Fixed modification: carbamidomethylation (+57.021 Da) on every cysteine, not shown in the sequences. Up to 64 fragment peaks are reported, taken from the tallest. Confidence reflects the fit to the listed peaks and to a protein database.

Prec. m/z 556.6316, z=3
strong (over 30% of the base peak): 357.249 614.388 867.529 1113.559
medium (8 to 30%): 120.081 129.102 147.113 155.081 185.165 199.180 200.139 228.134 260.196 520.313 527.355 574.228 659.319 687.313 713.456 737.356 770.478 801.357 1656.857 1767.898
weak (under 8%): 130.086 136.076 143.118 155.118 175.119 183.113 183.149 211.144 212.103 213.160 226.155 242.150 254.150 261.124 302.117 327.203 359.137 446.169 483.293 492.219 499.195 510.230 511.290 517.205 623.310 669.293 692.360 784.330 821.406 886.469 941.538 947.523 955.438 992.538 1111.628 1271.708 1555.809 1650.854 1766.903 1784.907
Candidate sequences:
#1 PGM(ox)GSAGLNPGVSGLPLK, probable
Modified residues: oxidation on M3 | Chemical formula: C72H122N20O23S | Mass error: +1.0 ppm | Share of listed intensity explained: 64% | Observed mass: 1666.873 Da
Peak annotations: 129.102 -> y1-H2O | 130.086 -> y1-NH3 | 147.113 -> y1 | 155.081 -> b2 | 183.149 -> int. LP-CO | 200.139 -> int. LN-CO | 211.144 -> int. LP | 212.103 -> int. NP | 228.134 -> int. LN | 242.150 -> int. AGL | 254.150 -> int. PGV | 260.196 -> y2 | 302.117 -> b3 | 357.249 -> y3 | 359.137 -> b4 | 446.169 -> b5 | 499.195 -> b6-H2O | 510.230 -> b7-CH4SO | 511.290 -> int. PGVSGL | 517.205 -> b6 | 527.355 -> y5 | 574.228 -> b7 | 614.388 -> y6 | 623.310 -> b8-CH4SO | 659.319 -> a8 | 687.313 -> b8 | 713.456 -> y7 | 737.356 -> b9-CH4SO | 770.478 -> y8 | 784.330 -> b9-NH3 | 801.357 -> b9 | 867.529 -> y9 | 955.438 -> b11

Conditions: The sample was sourced from Arabidopsis thaliana. Recorded for this sample: strain: Col-0; material: root; treatment: biotin 150 µM, 1 h; extract: streptavidin pull-down of biotinylated proteins. Proteins were subjected to digestion with trypsin. Instrument | Q Exactive HF. Fragments with a clear isotope pattern were recalculated as singly charged ions.